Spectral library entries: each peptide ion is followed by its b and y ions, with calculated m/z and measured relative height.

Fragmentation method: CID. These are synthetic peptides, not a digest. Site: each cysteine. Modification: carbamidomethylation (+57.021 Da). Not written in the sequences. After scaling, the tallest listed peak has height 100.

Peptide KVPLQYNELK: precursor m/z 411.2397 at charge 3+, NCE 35
130.602,2.0 y2(2+)
147.113,5.0 y1
219.657,6.0 b4(2+)
228.171,10.0 b2
252.145,2.0 y4(2+)
260.197,4.0 y2
283.687,100.0 b5(2+)
325.223,11.0 b3
333.676,21.0 y5(2+)
365.218,20.0 b6(2+)
389.239,10.0 y3
397.706,13.0 y6(2+)
422.240,4.0 b7(2+)
438.307,34.0 b4
454.248,2.0 y7(2+)
486.761,5.0 b8(2+)
502.774,14.0 y8(2+)
503.282,33.0 y4
543.303,10.0 b9(2+)
552.308,1.0 y9(2+)
566.366,18.0 b5
666.346,93.0 y5
794.404,3.0 y6

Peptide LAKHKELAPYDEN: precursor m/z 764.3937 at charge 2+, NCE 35
262.103,1.0 y2
313.223,1.0 b3
377.130,4.0 y3
450.282,1.0 b4
540.194,2.0 y4
576.332,9.0 b10(2+)
578.377,6.0 b5
608.286,5.0 y10(2+)
633.846,54.0 b11(2+)
637.246,94.0 y5
672.333,9.0 y11(2+)
698.367,69.0 b12(2+)
707.420,15.0 b6
708.284,35.0 y6
820.504,27.0 b7
821.368,11.0 y7
891.541,100.0 b8
950.410,4.0 y8
988.594,3.0 b9
1078.505,9.0 y9
1151.657,6.0 b10
1215.564,20.0 y10
1266.684,10.0 b11

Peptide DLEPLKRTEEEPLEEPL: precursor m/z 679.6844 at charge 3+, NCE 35
229.118,15.9 b2
358.197,2.9 y3
600.324,1.4 y5
606.317,1.4 b10(2+)
670.838,2.9 b11(2+)
671.330,2.9 y11(2+)
775.907,8.7 b13(2+)
840.428,36.2 b14(2+)
904.949,100.0 b15(2+)

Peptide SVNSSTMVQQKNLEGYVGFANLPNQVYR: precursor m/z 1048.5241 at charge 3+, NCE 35
338.182,2.0 y2
437.251,2.0 y3
639.833,1.0 y11(2+)
679.352,2.0 y5
689.367,5.0 y12(2+)
707.303,1.0 b7
709.359,2.0 b13(2+)
770.899,2.0 y13(2+)
773.880,1.0 b14(2+)
776.405,99.0 y6
799.410,2.0 y14(2+)
802.391,3.0 b15(2+)
806.371,2.0 b8
863.931,2.0 y15(2+)
883.923,5.0 b16(2+)
889.489,16.0 y7
920.473,3.0 y16(2+)
933.457,16.0 b17(2+)
934.430,8.0 b9
961.967,7.0 b18(2+)
1003.532,28.0 y8
1035.502,9.0 b19(2+)
1062.488,5.0 b10
1071.020,3.0 b20(2+)
1074.569,18.0 y9
1105.571,2.0 y19(2+)
1128.042,10.0 b21(2+)
1169.601,4.0 y20(2+)
1184.584,100.0 b22(2+)
1190.583,2.0 b11
1219.135,1.0 y21(2+)
1221.637,8.0 y10
1233.110,1.0 b23(2+)
1278.659,34.0 y11
1284.655,2.0 y22(2+)
1290.132,2.0 b24(2+)
1304.626,1.0 b12
1335.179,2.0 y23(2+)
1354.161,4.0 b25(2+)
1377.727,6.0 y12
1378.695,5.0 y24(2+)
1403.695,13.0 b26(2+)
1417.710,3.0 b13
1479.232,1.0 y26(2+)
1485.227,6.0 b27(2+)
1546.753,4.0 b14
1597.812,2.0 y14
1603.774,1.0 b15
1766.838,2.0 b16
1865.906,2.0 b17